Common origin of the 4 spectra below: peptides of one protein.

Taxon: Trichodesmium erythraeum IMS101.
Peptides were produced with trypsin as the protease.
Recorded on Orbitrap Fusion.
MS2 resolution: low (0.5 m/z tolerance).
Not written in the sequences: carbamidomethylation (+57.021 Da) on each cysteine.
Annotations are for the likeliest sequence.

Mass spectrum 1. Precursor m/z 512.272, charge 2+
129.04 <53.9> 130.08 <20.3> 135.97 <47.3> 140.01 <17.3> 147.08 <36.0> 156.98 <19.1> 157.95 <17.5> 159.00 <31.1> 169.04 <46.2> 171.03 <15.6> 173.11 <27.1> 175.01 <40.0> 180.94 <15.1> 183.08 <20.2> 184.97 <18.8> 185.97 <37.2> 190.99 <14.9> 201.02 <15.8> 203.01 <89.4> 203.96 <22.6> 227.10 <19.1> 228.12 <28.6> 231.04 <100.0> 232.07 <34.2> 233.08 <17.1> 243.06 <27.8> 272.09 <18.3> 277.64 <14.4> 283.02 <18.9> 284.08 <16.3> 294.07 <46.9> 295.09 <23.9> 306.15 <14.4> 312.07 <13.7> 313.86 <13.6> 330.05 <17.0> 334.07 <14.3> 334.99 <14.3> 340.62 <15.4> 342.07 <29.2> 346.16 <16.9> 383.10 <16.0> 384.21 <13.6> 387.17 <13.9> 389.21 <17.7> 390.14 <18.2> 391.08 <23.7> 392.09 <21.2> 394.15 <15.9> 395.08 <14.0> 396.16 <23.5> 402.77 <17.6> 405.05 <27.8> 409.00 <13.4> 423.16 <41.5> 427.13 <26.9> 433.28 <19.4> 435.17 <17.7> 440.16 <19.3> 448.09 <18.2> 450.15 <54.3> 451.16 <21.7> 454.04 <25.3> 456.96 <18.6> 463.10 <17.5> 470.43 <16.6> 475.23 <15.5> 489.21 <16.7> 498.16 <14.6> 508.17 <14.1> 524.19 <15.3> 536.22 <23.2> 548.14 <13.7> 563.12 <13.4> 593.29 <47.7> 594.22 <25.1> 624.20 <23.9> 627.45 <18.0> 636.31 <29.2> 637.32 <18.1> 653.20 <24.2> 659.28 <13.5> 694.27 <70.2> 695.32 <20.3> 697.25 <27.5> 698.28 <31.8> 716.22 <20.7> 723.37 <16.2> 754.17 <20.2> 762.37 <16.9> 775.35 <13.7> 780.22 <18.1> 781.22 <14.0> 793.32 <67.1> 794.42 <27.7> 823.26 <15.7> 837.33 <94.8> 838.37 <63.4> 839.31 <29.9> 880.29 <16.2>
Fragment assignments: 147.08 y1 +K, 294.07 y2 +F, 423.16 y3 +E, 536.22 y4 +I, 593.29 y5 +G, 694.27 y6 +T, 793.32 y7 +V, 231.04 b2 +TE, 330.05 b3 +V, 129.04 y1-H2O, 775.35 y7-H2O, 312.07 b3-H2O, 203.01 a2, 695.32 y6 13C, 794.42 y7 13C
Possible sequences:
1. TEVTGIEFK [secure]

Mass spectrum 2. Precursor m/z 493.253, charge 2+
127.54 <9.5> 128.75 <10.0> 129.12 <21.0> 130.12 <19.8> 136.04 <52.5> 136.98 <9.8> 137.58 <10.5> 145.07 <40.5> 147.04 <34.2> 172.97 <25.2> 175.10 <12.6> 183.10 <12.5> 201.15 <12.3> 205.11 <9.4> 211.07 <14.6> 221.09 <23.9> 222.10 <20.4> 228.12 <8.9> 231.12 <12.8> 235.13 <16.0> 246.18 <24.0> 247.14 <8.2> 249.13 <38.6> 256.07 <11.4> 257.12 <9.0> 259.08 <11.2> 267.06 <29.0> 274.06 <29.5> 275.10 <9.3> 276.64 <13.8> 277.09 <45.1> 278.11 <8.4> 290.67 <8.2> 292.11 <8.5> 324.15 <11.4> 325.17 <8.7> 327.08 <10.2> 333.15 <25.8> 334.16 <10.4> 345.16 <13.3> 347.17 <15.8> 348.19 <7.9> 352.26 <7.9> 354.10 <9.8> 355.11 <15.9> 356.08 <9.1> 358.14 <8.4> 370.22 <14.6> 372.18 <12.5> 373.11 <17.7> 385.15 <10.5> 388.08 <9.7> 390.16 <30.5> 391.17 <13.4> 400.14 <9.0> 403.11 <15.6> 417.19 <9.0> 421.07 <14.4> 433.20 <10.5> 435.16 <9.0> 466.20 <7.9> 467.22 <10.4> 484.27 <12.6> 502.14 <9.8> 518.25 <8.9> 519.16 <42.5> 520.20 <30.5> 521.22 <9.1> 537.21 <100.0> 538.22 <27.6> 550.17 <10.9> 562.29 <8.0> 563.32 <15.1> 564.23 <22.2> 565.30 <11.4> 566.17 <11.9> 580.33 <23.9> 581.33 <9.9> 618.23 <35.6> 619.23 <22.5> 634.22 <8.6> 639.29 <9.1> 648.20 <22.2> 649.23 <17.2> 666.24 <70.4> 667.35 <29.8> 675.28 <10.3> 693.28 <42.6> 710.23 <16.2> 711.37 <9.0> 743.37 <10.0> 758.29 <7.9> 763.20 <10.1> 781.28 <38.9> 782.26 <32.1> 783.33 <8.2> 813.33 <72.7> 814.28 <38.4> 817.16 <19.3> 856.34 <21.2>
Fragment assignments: 147.04 y1 +K, 246.18 y2 +V, 333.15 y3 +S, 390.16 y4 +G, 537.21 y5 +F, 666.24 y6 +E, 813.33 y7 +F, 172.97 b2 +AT, 228.12 y2-H2O, 372.18 y4-H2O, 373.11 y4-NH3, 145.07 a2, 292.11 a3, 484.27 prec-H2O++, 538.22 y5 13C, 667.35 y6 13C, 814.28 y7 13C
Possible sequences:
1. ATFEFGSVK [secure]

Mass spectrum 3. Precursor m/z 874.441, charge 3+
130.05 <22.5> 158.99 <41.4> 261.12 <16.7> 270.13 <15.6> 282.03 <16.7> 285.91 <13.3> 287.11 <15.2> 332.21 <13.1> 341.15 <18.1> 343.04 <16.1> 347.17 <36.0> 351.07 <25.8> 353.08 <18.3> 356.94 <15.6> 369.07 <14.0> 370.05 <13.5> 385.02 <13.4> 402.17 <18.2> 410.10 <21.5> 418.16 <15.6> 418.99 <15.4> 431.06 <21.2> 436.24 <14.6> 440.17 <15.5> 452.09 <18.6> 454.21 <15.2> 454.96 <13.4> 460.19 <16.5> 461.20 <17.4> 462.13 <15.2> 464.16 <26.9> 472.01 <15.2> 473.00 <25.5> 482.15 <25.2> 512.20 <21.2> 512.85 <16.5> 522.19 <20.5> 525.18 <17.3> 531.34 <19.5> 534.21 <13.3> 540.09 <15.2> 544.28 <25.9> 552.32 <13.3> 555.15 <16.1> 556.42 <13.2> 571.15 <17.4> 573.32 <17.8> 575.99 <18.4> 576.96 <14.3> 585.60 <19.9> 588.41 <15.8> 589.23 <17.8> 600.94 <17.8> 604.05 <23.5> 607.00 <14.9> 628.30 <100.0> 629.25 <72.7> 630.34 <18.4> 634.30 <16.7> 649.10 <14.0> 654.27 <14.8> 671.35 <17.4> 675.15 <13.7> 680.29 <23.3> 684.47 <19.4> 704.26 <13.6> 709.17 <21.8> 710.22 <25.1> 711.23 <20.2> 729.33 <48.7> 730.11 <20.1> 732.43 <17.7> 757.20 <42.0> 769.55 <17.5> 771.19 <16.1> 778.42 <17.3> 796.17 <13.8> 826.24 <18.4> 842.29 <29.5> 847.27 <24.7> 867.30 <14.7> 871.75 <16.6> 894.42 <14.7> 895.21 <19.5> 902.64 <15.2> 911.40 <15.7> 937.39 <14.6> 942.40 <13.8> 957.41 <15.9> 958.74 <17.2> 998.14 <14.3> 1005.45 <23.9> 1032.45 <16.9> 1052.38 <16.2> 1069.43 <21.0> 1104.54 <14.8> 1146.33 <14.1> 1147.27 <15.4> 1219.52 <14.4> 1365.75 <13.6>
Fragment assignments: 347.17 y3 +SLK, 460.19 y4 +I, 531.34 y5 +A, 628.30 y6 +P, 729.33 y7 +T, 957.41 y9 +DL, 1104.54 y10 +F, 1219.52 y11 +D, 589.23 b7, 757.20 b9 +PA, 1069.43 b12 +IAQ, 385.02 b5-H2O, 571.15 b7-H2O, 158.99 Imm-W
Possible sequences:
1. ACGGGVSPAIAQWFDFDLTPAISLK [secure]

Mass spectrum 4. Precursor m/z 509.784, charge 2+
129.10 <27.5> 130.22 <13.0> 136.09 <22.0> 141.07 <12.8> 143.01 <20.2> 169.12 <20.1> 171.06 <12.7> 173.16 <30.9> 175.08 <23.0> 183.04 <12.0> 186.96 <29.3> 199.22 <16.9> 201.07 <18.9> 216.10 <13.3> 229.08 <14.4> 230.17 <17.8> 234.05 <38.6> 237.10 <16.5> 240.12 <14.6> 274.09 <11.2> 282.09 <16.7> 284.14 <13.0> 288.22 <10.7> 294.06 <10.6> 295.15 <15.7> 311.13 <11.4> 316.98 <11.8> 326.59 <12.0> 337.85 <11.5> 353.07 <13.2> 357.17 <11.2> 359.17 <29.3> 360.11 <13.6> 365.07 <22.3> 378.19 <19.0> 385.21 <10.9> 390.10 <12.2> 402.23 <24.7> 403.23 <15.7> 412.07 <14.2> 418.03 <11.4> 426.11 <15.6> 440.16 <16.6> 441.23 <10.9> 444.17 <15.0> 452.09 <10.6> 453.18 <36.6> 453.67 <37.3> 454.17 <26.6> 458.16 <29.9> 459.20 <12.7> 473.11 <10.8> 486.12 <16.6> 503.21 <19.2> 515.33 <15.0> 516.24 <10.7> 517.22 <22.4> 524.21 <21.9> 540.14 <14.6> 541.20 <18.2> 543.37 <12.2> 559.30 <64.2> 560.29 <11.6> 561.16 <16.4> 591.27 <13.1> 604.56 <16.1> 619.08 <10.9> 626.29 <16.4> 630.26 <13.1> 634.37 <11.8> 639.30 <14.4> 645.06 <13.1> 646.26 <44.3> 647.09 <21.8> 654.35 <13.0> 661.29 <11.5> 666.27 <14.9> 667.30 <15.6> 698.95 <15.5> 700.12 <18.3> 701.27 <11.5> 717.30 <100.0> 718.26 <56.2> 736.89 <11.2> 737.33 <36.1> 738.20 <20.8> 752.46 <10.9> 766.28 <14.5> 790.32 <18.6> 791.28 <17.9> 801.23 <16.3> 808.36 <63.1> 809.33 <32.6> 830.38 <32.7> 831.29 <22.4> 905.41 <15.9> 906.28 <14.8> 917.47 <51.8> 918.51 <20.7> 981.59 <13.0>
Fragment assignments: 234.05 y2 +SK, 365.07 y3 +M, 666.27 y6 +TTV, 737.33 y7 +A, 808.36 y8 +A, 905.41 y9 +P, 453.67 y9++, 282.09 b3 +LPA, 353.07 b4 +A, 654.35 b7 +TTV, 216.10 y2-H2O, 790.32 y8-H2O, 183.04 a2, 738.20 y7 13C, 809.33 y8 13C
Possible sequences:
1. LPAATTVMSK [secure]

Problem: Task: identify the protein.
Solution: Geranylgeranyl reductase (Tery_3777, Q10Y50).

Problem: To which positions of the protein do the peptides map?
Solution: ACGGGVSPAIAQWFDFDLTPAISLK (40-64), TEVTGIEFK (113-121), ATFEFGSVK (177-185), LPAATTVMSK (334-343).

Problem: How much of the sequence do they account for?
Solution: Of the 368 residues in the protein, the peptides cover 53, or 14%.